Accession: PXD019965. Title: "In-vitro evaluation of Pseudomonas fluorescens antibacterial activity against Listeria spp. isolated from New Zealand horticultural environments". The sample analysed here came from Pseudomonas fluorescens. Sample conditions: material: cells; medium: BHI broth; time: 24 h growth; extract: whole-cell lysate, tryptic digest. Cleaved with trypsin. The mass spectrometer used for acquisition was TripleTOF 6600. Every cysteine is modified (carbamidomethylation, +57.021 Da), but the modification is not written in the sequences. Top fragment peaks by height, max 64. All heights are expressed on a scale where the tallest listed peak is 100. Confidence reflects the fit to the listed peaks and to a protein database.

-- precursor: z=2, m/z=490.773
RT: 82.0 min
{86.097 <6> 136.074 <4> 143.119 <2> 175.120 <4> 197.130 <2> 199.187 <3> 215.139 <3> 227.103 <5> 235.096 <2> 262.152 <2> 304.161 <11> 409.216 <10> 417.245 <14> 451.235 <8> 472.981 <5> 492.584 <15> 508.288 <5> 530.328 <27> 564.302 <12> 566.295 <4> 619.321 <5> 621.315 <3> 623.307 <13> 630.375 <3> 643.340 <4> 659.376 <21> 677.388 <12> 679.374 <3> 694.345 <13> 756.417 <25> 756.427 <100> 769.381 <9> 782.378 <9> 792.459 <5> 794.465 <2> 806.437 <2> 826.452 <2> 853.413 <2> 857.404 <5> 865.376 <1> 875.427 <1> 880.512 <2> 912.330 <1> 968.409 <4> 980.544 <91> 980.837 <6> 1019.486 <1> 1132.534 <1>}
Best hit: (-17.03)-QLPELIER (prob. 0.99)
Calculated monoisotopic mass: 979.5338 Da
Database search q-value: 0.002
Annotation: 756.43: y6, 980.54: p, 530.33: y4, 659.38: y5, 417.25: y3, 564.30: b5, 677.39: b6, 304.16: y2, 86.10: Imm-L/I, 227.10: int(PE), 175.12: y1, 197.13: a2, 806.44: b7